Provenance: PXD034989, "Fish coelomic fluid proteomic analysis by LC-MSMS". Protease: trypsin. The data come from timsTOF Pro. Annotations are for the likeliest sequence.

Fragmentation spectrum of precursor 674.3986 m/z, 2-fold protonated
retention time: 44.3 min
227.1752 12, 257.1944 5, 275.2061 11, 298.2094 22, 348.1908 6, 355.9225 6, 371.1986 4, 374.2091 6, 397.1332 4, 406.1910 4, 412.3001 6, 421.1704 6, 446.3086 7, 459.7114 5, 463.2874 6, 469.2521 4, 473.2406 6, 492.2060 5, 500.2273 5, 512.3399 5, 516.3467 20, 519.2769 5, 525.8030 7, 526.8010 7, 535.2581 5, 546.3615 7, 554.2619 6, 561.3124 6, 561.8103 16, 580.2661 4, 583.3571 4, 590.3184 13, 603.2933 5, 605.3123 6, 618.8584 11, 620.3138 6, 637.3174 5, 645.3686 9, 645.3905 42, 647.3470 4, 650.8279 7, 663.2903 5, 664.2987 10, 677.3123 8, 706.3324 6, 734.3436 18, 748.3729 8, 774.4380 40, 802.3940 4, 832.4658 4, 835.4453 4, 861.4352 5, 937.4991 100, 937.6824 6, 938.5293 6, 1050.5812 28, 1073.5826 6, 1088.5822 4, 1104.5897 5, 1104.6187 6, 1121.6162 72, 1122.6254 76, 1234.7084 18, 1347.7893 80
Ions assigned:
275.2061 → y2 +KK
516.3467 → y5 +AGI
645.3905 → y6 +E
774.4380 → y7 +E
937.4991 → y8 +Y
469.2521 → y8^2
1050.5812 → y9 +L
525.8030 → y9^2
1121.6162 → y10 +A
561.3124 → y10^2
1234.7084 → y11 +I
227.1752 → b2 +II
298.2094 → b3 +A
1073.5826 → b10
257.1944 → y2-H2O
1104.5897 → y10-NH3
1347.7893 → precursor
348.1908 → internal-ALY
1122.6254 → y10 M+1
Sequences that fit:
* IIALYEEAGIKK (confidence 50%)
* LIALYEEAGIKK (confidence 50%)
These differ only by I and L, which have the same mass.
Measured neutral mass: 1346.783 Da